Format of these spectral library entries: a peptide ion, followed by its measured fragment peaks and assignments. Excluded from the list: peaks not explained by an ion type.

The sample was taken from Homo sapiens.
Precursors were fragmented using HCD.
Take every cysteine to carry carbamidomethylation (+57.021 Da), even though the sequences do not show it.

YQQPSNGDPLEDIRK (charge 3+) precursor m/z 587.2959
[129.103,9.8](y1-H2O) [136.076,97.1](Imm-Y)
[147.113,9.1](y1) [157.098,5.9](internal PS-CO)
[185.093,7.9](internal PS) [257.126,6.1](internal QQ)
[275.104,19.9](b2-NH3) [292.130,82.7](b2)
[303.214,5.8](y2) [374.132,5.9](internal SNGD)
[403.160,6.1](b3-NH3) [416.299,44.0](y3)
[420.189,21.6](b3) [435.757,49.7](y7²⁺)
[455.214,5.6](internal DPLE) [471.185,51.5](internal PSNGD)
[521.785,6.5](y9²⁺) [531.327,16.8](y4)
[578.804,8.6](y10²⁺) [622.322,8.3](y11²⁺)
[660.371,24.9](y5) [670.846,89.3](y12²⁺)
[725.870,45.4](y13-H2O²⁺) [726.367,67.5](y13-NH3²⁺)
[773.452,11.5](y6) [790.393,5.8](y14-NH3²⁺)
[790.890,6.4](y14-NH3²⁺ iso1) [870.507,100.0](y7)
[1042.564,9.7](y9) [1156.604,5.2](y10)
[1243.622,7.6](y11)
Estimated probability: 99%

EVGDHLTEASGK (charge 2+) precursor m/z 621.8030
[110.071,6.2](Imm-H) [129.103,19.9](y1-H2O)
[147.113,13.7](y1) [201.124,43.0](a2)
[204.135,21.1](y2) [211.108,10.6](b2-H2O)
[229.118,15.0](b2) [291.166,19.8](y3)
[362.205,20.2](y4) [491.244,9.4](y5)
[507.751,11.9](y10²⁺) [520.218,18.7](b5-H2O)
[592.296,62.1](y6) [612.798,100.0](prec-H2O²⁺)
[705.378,46.3](y7) [842.433,14.9](y8)
[1014.494,33.8](y10)
Estimated probability: 99%

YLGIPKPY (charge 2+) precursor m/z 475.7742
[136.076,89.8](Imm-Y) [143.119,4.4](internal LG-CO)
[171.114,2.0](internal LG) [211.147,1.2](internal IP)
[226.156,100.0](internal PK) [249.161,88.5](a2)
[277.155,24.6](b2) [279.135,83.6](y2)
[334.178,16.8](b3) [407.231,3.1](y3)
[504.284,49.3](y4) [617.366,1.7](y5)
[674.389,32.3](y6) [787.474,7.1](y7)
Estimated probability: 99%

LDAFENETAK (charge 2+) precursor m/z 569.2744
[120.081,12.1](Imm-F) [129.102,3.9](y1-H2O)
[130.087,3.9](y1-NH3) [147.113,7.4](y1)
[159.076,1.9](internal DA-CO) [173.092,1.7](internal TA)
[187.071,1.7](internal DA) [191.118,16.5](internal AF-CO)
[201.124,40.0](a2) [218.152,5.2](y2)
[219.113,7.2](internal AF) [229.118,100.0](b2)
[244.093,2.2](internal EN) [272.161,2.3](a3)
[277.119,2.8](internal FE) [282.145,2.3](b3-H2O)
[300.155,37.8](b3) [319.198,12.8](y3)
[334.141,3.8](internal DAF) [419.230,8.8](a4)
[419.700,2.3](y7²⁺) [429.213,2.6](b4-H2O)
[430.229,2.1](y4-H2O) [447.226,2.1](b4)
[448.239,6.6](y4) [455.218,1.8](y8²⁺)
[463.183,3.1](internal DAFE) [545.253,1.7](y5-NH3)
[562.284,34.2](y5) [673.316,13.2](y6-H2O)
[691.326,87.5](y6) [838.394,63.7](y7)
[909.432,99.7](y8) [1024.459,39.1](y9)
Estimated probability: 99%

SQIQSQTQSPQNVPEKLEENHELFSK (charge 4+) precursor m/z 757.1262
[101.071,4.0](Imm-Q) [129.102,4.0](y1-H2O)
[147.113,1.6](y1) [188.103,4.0](a2)
[198.088,3.3](b2-H2O) [199.072,7.3](b2-NH3)
[214.155,1.5](internal QI-CO) [216.098,100.0](b2)
[226.119,2.8](internal PQ) [230.114,5.3](internal QT)
[234.145,2.7](y2) [242.150,18.0](internal QI)
[311.172,1.6](b3-H2O) [312.156,1.7](b3-NH3)
[317.146,5.2](internal SQT) [329.182,25.4](b3)
[340.162,3.2](internal PQN) [344.157,1.9](internal QSQ)
[381.214,2.1](y3) [427.194,3.9](internal SPQN)
[439.231,3.7](b4-H2O) [440.216,4.9](b4-NH3)
[457.241,10.7](b4) [494.298,2.2](y4)
[526.263,3.8](b5-H2O) [544.274,4.0](b5)
[623.342,2.0](y5) [654.323,2.3](b6-H2O)
[672.332,3.7](b6) [755.371,3.6](b7-H2O)
[773.381,4.7](b7) [800.406,5.5](y13²⁺)
[800.908,6.7](y13²⁺ iso1) [874.447,1.6](y7)
[901.439,2.0](b8) [906.965,1.7](y15²⁺)
[970.460,3.4](b9-H2O) [988.472,3.6](b9)
[1019.518,5.7](y17²⁺) [1063.034,2.9](y18²⁺)
Estimated probability: 99%